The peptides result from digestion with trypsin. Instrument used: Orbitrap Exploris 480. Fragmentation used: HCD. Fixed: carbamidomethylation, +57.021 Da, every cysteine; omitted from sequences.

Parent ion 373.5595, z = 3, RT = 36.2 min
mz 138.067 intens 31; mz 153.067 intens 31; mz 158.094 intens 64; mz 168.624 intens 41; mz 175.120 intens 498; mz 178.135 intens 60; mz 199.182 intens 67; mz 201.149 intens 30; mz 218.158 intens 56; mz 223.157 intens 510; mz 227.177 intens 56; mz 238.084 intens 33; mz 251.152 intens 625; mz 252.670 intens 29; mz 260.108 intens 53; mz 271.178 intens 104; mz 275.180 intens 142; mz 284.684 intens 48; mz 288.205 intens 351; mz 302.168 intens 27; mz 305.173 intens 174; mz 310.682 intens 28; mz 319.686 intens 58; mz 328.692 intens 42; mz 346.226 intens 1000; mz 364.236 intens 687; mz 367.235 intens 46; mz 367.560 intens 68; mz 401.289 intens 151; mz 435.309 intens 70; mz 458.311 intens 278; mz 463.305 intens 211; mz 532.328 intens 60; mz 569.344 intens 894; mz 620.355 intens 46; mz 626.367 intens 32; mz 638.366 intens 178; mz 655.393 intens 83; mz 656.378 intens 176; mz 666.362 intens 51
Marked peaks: 175.120: y1; 288.205: y2; 401.289: y3; 201.149: y3(2+); 458.311: y4; 569.344: y5; 656.378: y6; 328.692: y6(2+); 251.152: b2; 364.236: b3; 463.305: b4; 158.094: y1-NH3; 271.178: y2-NH3; 638.366: y6-H2O; 319.686: y6-H2O(2+); 346.226: b3-H2O; 532.328: b5-H2O; 223.157: a2; 435.309: a4; 367.560: p-H2O(3+); 199.182: IL-CO internal; 227.177: IL internal
First choice: HILVSQ[Ammonia-loss]GLIR - moderate, 75%
Precursor neutral mass: 1117.657 Da